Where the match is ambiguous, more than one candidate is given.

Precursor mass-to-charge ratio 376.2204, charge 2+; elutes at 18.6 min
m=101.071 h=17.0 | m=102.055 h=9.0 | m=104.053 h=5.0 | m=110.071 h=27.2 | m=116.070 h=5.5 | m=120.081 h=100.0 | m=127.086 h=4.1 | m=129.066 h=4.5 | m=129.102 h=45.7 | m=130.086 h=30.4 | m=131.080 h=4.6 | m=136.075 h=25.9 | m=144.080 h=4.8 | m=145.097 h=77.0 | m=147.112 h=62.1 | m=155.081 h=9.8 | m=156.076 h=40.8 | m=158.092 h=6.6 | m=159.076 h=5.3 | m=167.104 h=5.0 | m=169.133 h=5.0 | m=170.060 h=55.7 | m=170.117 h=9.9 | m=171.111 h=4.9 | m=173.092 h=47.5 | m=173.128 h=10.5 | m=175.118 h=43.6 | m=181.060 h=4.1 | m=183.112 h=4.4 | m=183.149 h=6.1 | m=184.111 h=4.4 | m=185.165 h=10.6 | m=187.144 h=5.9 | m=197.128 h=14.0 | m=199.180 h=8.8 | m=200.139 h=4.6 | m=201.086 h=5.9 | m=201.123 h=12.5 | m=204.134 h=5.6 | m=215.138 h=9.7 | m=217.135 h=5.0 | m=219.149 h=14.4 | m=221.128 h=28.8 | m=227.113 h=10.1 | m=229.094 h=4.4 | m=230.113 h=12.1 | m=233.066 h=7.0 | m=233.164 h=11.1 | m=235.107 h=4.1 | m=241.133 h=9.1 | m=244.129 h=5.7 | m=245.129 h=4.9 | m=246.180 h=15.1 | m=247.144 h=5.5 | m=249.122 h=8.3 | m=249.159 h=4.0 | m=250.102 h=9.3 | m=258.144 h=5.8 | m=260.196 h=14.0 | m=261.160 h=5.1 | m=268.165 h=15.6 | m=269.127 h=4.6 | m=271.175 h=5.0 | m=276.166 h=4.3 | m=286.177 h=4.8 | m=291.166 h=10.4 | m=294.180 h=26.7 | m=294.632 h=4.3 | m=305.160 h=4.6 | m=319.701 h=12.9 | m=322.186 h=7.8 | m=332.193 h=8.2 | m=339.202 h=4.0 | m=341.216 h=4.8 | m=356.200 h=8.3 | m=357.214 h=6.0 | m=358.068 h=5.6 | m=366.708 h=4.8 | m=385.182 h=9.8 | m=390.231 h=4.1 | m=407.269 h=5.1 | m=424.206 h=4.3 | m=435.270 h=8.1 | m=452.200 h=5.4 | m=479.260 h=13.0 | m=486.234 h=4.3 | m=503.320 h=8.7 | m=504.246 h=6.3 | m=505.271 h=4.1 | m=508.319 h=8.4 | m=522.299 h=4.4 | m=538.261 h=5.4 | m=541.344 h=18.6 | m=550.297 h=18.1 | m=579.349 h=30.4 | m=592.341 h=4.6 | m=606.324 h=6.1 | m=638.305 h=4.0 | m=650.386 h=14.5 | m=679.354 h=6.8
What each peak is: y1 +K 147.11; y2 +G 204.13; y3 +S 291.17; y4 +V 390.23; y5 +L 503.32; y6 +F 650.39; b2 +TF 249.12; y1-H2O 129.10; y1-NH3 130.09; a2 221.13; internal VSG 244.13; internal LVSG 357.21; immonium F 120.08
Sequence: TFLVSGK [90%] / TLGLYGK [5%]
Different peptides fit this precursor.
Modified residues: none
Calculated monoisotopic mass: 750.4276 Da
Explained intensity: 26%
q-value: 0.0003
Protein: FYVE, RhoGEF and PH domain-containing protein 1 (FGD1, P98174)
Residues: 657-663
Protein's organism: Homo sapiens
Order taken from the database: none

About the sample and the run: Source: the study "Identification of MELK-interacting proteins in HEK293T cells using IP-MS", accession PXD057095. The sample was prepared from Homo sapiens. Digestion protease: trypsin. Fragment spectra were generated by HCD and measured on Q Exactive HF.